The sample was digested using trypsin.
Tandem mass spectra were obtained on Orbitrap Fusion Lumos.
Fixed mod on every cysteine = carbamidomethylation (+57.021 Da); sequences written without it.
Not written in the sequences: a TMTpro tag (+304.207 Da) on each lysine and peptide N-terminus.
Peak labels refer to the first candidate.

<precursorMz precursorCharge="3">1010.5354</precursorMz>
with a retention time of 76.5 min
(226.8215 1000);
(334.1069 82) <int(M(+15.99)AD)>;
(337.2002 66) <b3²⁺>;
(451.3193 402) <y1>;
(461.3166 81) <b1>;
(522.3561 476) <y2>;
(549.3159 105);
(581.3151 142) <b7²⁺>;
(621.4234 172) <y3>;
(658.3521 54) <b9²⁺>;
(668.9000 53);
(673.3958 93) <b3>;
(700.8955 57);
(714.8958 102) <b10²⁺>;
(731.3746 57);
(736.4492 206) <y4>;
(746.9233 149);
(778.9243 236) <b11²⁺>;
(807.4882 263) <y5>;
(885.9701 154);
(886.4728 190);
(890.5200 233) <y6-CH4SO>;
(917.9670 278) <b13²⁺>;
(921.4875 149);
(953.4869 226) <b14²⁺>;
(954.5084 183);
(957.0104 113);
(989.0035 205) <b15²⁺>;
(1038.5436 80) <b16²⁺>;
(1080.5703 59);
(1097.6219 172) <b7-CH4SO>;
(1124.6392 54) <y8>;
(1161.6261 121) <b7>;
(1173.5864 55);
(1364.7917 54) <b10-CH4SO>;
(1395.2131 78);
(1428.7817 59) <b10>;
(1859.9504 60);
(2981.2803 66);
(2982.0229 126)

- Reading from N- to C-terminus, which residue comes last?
  Lysine, symbol K.

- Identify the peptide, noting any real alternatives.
  RPDLM(+15.99)IDGPLQYDAAVM(+15.99)ADVAK
Reliability: confident
Next best: none in contention

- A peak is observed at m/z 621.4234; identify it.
  Peak at m/z 621.4234, assigned y3: the last 3 residues (VAK), charge 1+.

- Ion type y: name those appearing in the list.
  y1, y2, y3, y4, y5 and y8.